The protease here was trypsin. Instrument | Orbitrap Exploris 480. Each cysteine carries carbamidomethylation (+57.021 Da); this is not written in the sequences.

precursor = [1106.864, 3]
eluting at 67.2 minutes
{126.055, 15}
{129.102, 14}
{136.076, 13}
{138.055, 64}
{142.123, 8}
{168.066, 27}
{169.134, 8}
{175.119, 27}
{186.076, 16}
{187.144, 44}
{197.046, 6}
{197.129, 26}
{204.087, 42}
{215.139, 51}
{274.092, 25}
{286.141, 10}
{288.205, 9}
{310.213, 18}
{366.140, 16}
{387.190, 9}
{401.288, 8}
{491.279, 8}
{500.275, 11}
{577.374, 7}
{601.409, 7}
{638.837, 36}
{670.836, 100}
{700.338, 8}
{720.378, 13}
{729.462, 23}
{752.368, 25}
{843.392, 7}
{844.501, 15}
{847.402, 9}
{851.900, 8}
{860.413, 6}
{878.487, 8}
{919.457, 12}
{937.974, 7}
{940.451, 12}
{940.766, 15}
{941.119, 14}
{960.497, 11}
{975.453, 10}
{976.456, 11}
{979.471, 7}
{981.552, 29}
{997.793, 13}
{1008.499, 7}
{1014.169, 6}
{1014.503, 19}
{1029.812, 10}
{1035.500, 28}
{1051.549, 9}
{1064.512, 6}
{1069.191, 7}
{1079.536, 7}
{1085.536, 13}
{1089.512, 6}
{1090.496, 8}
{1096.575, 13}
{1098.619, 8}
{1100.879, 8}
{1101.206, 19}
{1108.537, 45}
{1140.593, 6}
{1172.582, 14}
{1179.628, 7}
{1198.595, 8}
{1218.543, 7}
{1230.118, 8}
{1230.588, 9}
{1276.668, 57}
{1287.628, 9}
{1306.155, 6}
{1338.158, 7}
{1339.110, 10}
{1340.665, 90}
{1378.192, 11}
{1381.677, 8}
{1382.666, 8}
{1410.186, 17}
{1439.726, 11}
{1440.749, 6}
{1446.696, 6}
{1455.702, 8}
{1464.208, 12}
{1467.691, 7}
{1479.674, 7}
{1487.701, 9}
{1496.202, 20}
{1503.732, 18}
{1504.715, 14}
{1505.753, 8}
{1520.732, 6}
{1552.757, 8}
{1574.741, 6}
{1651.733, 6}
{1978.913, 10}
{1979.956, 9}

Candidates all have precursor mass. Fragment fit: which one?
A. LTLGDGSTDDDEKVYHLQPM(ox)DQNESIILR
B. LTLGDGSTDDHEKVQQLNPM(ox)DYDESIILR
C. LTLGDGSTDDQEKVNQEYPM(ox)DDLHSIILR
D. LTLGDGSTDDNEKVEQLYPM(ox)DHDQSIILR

Pick D, LTLGDGSTDDNEKVEQLYPM(ox)DHDQSIILR. Looking at matched b and y ions, we get 17 for A, 18 for B, 17 for C and 28 for D.

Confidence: 99%
Marked peaks: 136.076 [imm. Y] | 175.119 [y(1)] | 187.144 [a(2)] | 197.129 [b(2)-H2O] | 215.139 [b(2)] | 286.141 [internal LGD] | 288.205 [y(2)] | 310.213 [b(3)-H2O] | 387.190 [internal TLGD] | 401.288 [y(3)] | 491.279 [y(8)++] | 500.275 [b(5)] | 601.409 [y(5)] | 638.837 [y(11)-CH4SO++] | 670.836 [y(11)++] | 729.462 [y(6)] | 752.368 [y(12)++] | 843.392 [b(16)-NH3++] | 844.501 [y(7)] | 851.900 [b(16)++] | 860.413 [b(9)] | 981.552 [y(8)] | 997.793 [y(26)+++] | 1035.500 [y(27)+++] | 1079.536 [y(9)-NH3] | 1085.536 [prec-CH4SO+++] | 1096.575 [y(9)] | 1100.879 [prec-H2O+++] | 1101.206 [prec-NH3+++] | 1140.593 [y(19)-CH4SO++] | 1172.582 [y(19)++] | 1179.628 [y(10)-CH4SO] | 1218.543 [b(12)] | 1230.118 [y(20)++] | 1276.668 [y(11)-CH4SO] | 1287.628 [y(21)++] | 1338.158 [y(22)++] | 1340.665 [y(11)] | 1381.677 [y(23)++] | 1410.186 [y(24)++] | 1467.691 [y(25)++] | 1487.701 [y(26)-NH3++] | 1496.202 [y(26)++] | 1503.732 [y(12)] | 1520.732 [y(27)-CH4SO++] | 1552.757 [y(27)++] | 1574.741 [b(15)] | 1978.913 [b(18)]